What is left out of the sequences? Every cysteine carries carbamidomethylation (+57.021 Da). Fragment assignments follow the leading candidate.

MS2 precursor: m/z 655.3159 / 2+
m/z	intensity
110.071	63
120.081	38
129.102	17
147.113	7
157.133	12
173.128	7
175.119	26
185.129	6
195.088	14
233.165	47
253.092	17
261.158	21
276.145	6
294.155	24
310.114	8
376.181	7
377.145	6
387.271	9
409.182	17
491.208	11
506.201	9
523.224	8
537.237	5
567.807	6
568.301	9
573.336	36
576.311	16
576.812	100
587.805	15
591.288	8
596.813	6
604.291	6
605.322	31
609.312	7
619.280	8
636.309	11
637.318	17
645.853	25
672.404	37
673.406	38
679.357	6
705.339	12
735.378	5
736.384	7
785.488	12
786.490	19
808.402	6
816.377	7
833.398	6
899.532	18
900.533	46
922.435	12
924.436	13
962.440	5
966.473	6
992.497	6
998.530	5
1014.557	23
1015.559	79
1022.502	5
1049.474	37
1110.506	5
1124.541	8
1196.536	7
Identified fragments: 147.113 = y1, 376.181 = y3, 491.208 = y4, 604.291 = y5, 705.339 = y6, 833.398 = y7, 962.440 = y8, 1196.536 = y10, 261.158 = b2, 1049.474 = b9, 129.102 = y1-H2O, 816.377 = y7-NH3, 233.165 = a2, 120.081 = immonium F
Shortlist:
- LFSEQTLDDNK (prob. 0.99)
Modifications: none
Monoisotopic mass: 1308.6198 Da
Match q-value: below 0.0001
Measured neutral mass: 1308.617 Da

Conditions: Proteins were cut into peptides with trypsin. Peptide fragmentation: HCD.